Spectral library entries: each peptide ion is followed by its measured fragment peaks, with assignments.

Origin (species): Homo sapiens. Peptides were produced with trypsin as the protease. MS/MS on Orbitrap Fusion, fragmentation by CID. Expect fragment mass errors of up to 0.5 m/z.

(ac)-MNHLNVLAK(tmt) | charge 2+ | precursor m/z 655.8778
230.1  16
376.3  69 = y1
425.2  33 = b3
447.2  49 = y2
489.3  24
512.6  27 = y7++
538.4  70 = b4
556.8  15
560.4  51 = y3
569.3  16 = y8++
608.0  23
617.4  30
620.6  22
623.7  100
624.4  48
625.3  16
626.0  15
628.4  20
634.8  50
638.5  34
639.6  16
640.6  15
644.3  28
647.1  92 = p-H2O++
648.2  72
668.0  19
675.7  18
676.7  18
685.5  16
739.7  20
751.4  52 = b6
773.5  58 = y5
774.6  34 = y5 isotope
787.0  21
796.2  66
864.6  27 = b7
865.4  19
873.9  16
886.8  22 = y6
1153.6  21
Probability correct: 99%

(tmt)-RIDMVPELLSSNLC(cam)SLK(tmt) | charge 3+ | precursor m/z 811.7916
376.2  64 = y1
535.7  35
592.3  27 = b8++
648.8  36 = b9++
654.6  30
702.6  29
727.3  35
736.3  53 = y4 or b11++
758.0  37
780.2  63
787.4  27
791.0  51
793.2  68 = b12++
794.1  41
794.8  60
798.7  29
800.2  39
801.5  83
802.8  100
805.7  27
830.8  33
833.5  32
835.6  60
844.7  54 = b5 or y13++
849.6  67 = y5 or b13++
855.0  32
872.6  39
892.5  50
898.2  32
900.0  29
920.6  43
923.2  27
929.1  48
962.4  33
968.5  46
987.8  38
1007.5  27
1021.0  36
1029.8  30 = b16++
1137.7  39 = y8
Probability correct: 99%

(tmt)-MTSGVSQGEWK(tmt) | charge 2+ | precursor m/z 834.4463
361.1  16 = b1
482.0  15
562.3  61 = y2
563.6  15
606.3  28 = b4
677.7  14
679.2  16
705.4  33 = b5
706.4  18 = b5 isotope
726.4  31
748.4  59 = y4
779.2  13
792.9  100
812.4  17
813.5  28
815.0  28
817.1  36
825.3  49 = p-H2O++
826.0  37
860.4  13
920.5  14 = b7
939.1  19
962.6  32
963.5  66 = y6
964.7  28 = y6 isotope
982.4  17
988.3  18
1106.5  33 = b9
1107.6  23 = b9 isotope
1119.6  16 = y8
1125.0  18
1189.1  17
1206.6  25 = y9
1293.6  15
1307.7  18 = y10
1308.8  30
1510.8  36
1511.7  23
1512.9  18
1513.8  19
Probability correct: 99%